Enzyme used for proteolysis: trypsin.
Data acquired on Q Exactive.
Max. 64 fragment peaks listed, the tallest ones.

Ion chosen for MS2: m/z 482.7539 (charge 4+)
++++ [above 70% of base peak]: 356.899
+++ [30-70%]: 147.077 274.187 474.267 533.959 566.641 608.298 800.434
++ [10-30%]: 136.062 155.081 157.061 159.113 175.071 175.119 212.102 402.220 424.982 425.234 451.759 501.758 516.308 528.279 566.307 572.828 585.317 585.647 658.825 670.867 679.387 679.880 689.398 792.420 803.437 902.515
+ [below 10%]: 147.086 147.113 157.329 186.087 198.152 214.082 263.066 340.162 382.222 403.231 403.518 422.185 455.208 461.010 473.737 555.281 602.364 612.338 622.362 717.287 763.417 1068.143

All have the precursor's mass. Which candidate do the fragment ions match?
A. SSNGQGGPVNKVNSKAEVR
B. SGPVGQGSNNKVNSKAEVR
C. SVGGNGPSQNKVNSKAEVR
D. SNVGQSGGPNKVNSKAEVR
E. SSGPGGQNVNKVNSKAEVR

E, which is SSGPGGQNVNKVNSKAEVR.

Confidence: confident, 99%
Ion assignments:
mz,ion
147.077,a2
155.081,GP internal
157.061,b2-H2O
175.071,b2
175.119,y1
186.087,GQ internal
212.102,GPG internal
214.082,b3-H2O
274.187,y2
340.162,PGGQ internal
382.222,y10^3
402.220,y7^2
403.231,y3
424.982,y16^4
425.234,y16^4 13C
451.759,y8^2
474.267,y4
533.959,y15^3
566.307,y16^3
566.641,y16^3 13C
572.828,y10^2
585.317,y17^3
585.647,y17^3 13C
602.364,y5
622.362,y11^2
670.867,y12-NH3^2
679.387,y12^2
689.398,y6
763.417,y14-NH3^2
800.434,y15^2
803.437,y7
902.515,y8